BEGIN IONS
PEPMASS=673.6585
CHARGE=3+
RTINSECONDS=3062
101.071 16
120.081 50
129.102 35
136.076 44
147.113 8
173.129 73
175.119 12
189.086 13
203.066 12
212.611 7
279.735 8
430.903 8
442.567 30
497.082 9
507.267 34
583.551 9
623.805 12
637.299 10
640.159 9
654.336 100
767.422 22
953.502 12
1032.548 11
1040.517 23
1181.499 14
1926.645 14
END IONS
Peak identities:
m/z 120.081: F immonium
m/z 136.076: Y immonium
m/z 175.119: y1
m/z 189.086: a2
m/z 203.066: SD internal
m/z 507.267: y4
m/z 637.299: y5-NH3
m/z 654.336: y5
m/z 767.422: y6
m/z 1040.517: y9
m/z 1181.499: b10
Peptide: SEKREDYASDAIFANFR
Estimated probability: 90%
Modified residues: none
Chemical formula: C88H131N25O30
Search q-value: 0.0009
Neutral mass: 2017.954 Da
Stretches of unproven order: S1-A8, S9-D10, A14-F16

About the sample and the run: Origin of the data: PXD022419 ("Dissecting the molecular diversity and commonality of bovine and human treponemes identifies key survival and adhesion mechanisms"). Conditions of this sample: material: cell pellet. The proteins had been digested by trypsin. Instrument for these spectra: Q Exactive.